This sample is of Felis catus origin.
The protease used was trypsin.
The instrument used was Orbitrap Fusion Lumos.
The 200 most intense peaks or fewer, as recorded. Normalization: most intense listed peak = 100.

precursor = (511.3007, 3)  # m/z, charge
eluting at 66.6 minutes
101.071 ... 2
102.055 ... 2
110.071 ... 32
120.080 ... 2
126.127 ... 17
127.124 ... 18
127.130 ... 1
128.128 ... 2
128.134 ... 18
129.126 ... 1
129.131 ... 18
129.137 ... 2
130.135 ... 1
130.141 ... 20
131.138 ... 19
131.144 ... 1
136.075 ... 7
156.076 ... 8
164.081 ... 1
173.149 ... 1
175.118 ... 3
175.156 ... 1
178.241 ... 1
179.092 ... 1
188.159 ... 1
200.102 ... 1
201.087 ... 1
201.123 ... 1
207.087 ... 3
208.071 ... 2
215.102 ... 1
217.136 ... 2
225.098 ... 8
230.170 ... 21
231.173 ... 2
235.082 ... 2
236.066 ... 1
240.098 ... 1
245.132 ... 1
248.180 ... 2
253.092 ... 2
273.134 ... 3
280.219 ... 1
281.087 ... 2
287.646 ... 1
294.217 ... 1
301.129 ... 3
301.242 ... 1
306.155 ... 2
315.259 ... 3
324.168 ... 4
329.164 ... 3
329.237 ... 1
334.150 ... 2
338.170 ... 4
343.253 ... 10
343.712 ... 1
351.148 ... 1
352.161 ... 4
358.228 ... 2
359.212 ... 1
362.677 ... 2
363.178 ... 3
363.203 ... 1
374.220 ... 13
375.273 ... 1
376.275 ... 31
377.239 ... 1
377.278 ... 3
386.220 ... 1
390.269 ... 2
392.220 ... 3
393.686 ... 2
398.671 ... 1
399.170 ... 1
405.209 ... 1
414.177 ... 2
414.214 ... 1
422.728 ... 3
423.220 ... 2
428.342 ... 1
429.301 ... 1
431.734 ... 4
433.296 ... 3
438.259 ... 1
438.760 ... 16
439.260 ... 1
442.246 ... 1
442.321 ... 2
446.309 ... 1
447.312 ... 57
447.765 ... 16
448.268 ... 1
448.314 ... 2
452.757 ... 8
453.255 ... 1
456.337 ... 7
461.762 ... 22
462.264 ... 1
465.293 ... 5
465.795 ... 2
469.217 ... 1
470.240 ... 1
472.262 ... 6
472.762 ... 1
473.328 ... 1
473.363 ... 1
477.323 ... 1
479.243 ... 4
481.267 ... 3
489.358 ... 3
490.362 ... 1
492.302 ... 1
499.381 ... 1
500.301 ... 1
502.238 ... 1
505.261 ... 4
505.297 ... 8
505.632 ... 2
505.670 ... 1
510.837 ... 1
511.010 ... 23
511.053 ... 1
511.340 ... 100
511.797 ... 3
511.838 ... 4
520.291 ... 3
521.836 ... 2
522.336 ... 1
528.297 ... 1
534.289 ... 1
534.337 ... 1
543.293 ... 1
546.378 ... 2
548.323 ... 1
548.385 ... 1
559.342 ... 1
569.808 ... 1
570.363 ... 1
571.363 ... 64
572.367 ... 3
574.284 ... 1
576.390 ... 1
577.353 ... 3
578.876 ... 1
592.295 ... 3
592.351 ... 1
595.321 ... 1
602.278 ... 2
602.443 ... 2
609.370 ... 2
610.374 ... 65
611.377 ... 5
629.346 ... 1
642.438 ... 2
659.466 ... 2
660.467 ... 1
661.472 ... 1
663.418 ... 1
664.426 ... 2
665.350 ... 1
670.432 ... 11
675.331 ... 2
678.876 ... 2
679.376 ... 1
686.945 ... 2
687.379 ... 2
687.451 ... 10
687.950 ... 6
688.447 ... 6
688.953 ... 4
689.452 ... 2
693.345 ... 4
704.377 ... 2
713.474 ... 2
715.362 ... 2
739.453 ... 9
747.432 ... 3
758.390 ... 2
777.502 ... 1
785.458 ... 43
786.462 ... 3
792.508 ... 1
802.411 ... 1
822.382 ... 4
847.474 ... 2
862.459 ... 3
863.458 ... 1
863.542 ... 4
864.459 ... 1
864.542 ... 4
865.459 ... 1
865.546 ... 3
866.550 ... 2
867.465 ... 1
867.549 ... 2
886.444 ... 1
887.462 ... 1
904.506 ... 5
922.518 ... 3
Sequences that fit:
1. (+229.16)-LIDVN(+0.98)HYAK(+229.16) | secure, 99%
Mods: a TMT 6/10/11-plex tag on the N-terminus, deamidation on N5 and a TMT 6/10/11-plex tag on K9
Formula: C65[13C]8H116N14[15N]2O19
Theoretical neutral mass: 1530.8812 Da
Precursor mass error: -0.6 ppm
Intensity explained: 58%
Cleavages seen: 8 of 8
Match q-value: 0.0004
Protein match: Spectrin alpha, non-erythrocytic 1 (SPTAN1, A0ABI8AFI9)
Protein positions: 638-646
Organism: Felis catus
Order not fixed by the main ion series: none
Assignments: Imm-H at 110.071, reporter ion at 126.127, reporter ion at 127.124, reporter ion at 127.130, reporter ion at 128.128, reporter ion at 128.134, reporter ion at 129.126, reporter ion at 129.131, reporter ion at 129.137, reporter ion at 130.135, reporter ion at 130.141, reporter ion at 131.138, reporter ion at 131.144, Imm-Y at 136.075, DV internal at 215.102, N(+0.98)H-CO internal at 225.098, tag ion at 230.170, tag ion isotope at 231.173, N(+0.98)H internal at 253.092, HY-CO internal at 273.134, HY internal at 301.129, a1 at 315.259, b1 at 343.253, VN(+0.98)H internal at 352.161, y4++ at 374.220, y1 at 376.275, y1 isotope at 377.278, y5-NH3++ at 423.220, a2 at 428.342, y2-H2O at 429.301, y5++ at 431.734, y2 at 447.312, y2 isotope at 448.314, b6-H2O++ at 452.757, b6-H2O++ isotope at 453.255, b2 at 456.337, b6++ at 461.762, b6++ isotope at 462.264, y6++ at 481.267, p-H2O+++ at 505.297, p-H2O+++ isotope at 505.632, b7-H2O++ at 534.289, b7++ at 543.293, b8-H2O++ at 569.808, b3 at 571.363, b3 isotope at 572.367, y8++ at 595.321, y3 at 610.374, y3 isotope at 611.377, a4 at 642.438, b4 at 670.432, y4 at 747.432, b5 at 785.458, b5 isotope at 786.462, y5 at 862.459, y5 isotope at 863.458, y5 2nd isotope at 864.459, b6-H2O at 904.506, b6 at 922.518